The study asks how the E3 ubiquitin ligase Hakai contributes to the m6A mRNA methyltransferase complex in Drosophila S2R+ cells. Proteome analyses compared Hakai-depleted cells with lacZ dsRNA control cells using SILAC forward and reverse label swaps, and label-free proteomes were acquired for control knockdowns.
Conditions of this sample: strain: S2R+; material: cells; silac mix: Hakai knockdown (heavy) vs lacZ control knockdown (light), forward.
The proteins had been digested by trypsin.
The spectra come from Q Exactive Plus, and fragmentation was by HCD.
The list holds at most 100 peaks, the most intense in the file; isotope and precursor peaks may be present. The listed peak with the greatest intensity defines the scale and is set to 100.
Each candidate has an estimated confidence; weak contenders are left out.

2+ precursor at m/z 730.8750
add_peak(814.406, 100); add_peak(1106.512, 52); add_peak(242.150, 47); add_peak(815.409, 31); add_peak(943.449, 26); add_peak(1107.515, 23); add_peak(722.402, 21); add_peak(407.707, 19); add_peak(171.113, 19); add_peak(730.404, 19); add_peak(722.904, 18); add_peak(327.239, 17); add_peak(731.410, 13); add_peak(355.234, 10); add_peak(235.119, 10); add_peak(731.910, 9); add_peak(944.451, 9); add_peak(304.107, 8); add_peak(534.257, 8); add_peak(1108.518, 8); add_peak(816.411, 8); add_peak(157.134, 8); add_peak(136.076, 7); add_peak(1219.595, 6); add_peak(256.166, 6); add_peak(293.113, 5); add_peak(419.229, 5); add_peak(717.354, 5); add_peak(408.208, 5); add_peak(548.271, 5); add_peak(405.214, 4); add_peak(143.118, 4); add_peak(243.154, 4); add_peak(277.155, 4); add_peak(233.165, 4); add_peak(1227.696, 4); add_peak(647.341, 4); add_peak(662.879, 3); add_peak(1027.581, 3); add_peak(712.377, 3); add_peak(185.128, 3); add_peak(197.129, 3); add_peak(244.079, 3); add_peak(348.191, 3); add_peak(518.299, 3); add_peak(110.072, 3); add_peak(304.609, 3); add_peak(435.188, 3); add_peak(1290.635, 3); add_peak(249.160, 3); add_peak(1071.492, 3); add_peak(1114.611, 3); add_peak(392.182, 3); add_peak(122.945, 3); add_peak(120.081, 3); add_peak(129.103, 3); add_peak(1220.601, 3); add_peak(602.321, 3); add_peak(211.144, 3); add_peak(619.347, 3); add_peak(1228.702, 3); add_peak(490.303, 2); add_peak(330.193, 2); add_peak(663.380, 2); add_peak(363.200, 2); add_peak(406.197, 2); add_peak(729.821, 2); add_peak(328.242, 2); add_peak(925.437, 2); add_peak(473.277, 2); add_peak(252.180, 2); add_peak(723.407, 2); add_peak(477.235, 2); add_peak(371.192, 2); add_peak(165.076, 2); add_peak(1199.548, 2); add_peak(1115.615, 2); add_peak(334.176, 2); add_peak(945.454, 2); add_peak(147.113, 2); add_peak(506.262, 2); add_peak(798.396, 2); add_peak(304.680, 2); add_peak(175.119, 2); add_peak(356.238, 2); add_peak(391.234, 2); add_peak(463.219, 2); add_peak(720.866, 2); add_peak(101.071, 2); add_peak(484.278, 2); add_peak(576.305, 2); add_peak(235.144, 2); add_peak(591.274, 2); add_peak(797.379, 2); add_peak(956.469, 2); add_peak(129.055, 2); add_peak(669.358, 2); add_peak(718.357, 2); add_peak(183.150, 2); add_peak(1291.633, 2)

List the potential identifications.
VAAIYEPPQESTR
Chance of being right: 0.99
Alternatives: none

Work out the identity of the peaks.
* 101.071 = Imm-Q
* 136.076 = Imm-Y
* 143.118 = a2
* 157.134 = AI-28 internal
* 171.113 = b2
* 175.119 = y1
* 185.128 = AI internal
* 242.150 = b3
* 243.154 = b3+i
* 249.160 = IY-28 internal
* 256.166 = AAI internal
* 277.155 = IY internal
* 293.113 = YE internal
* 327.239 = a4
* 328.242 = a4+i
* 348.191 = AIY internal
* 355.234 = b4
* 356.238 = b4+i
* 363.200 = y3
* 406.197 = IYE internal
* 407.707 = y7^2
* 408.208 = y7^2+i
* 419.229 = AAIY internal
* 463.219 = y8-18^2
* 477.235 = AIYE internal
* 490.303 = a5
* 518.299 = b5
* 619.347 = a6
* 647.341 = b6
* 717.354 = y6
* 718.357 = y6+i
* 797.379 = y7-17
* 814.406 = y7
* 815.409 = y7+i
* 816.411 = y7+2i
* 925.437 = y8-18
* 943.449 = y8
* 944.451 = y8+i
* 945.454 = y8+2i
* 1106.512 = y9
* 1107.515 = y9+i
* 1108.518 = y9+2i
* 1219.595 = y10
* 1220.601 = y10+i
* 1290.635 = y11
* 1291.633 = y11+i

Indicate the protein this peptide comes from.
Nuclear protein localization protein 4 homolog (Npl4, Q9VBP9), residues 304 to 316.

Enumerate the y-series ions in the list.
y1, y3, y6, y7, y8, y9, y10 and y11.

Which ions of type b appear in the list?
b2, b3, b4, b5 and b6.